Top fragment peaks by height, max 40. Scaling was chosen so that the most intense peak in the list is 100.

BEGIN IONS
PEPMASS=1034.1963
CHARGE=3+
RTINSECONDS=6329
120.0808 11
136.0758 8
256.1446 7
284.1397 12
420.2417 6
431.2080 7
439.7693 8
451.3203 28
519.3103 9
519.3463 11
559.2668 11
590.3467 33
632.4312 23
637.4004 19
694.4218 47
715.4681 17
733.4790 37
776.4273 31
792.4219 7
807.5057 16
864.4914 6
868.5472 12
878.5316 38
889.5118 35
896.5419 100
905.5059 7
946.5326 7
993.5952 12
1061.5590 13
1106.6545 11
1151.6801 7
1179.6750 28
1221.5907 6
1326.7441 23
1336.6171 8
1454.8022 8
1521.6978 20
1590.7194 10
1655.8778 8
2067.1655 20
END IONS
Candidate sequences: no confident match
Measured neutral mass: 3099.567 Da

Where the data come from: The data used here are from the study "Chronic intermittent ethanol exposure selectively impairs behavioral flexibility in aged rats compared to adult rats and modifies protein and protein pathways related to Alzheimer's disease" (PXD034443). The sample under study is from Rattus norvegicus. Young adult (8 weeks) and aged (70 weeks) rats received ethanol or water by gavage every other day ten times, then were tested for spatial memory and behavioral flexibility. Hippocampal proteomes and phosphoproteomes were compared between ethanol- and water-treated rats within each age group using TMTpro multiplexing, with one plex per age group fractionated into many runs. Recorded for this sample: material: hippocampus; time: aged (70 weeks old at start); tmt mix: ethanol gavage and water gavage rats; fraction: 7. enzyme=trypsin. Measured on Q Exactive HF.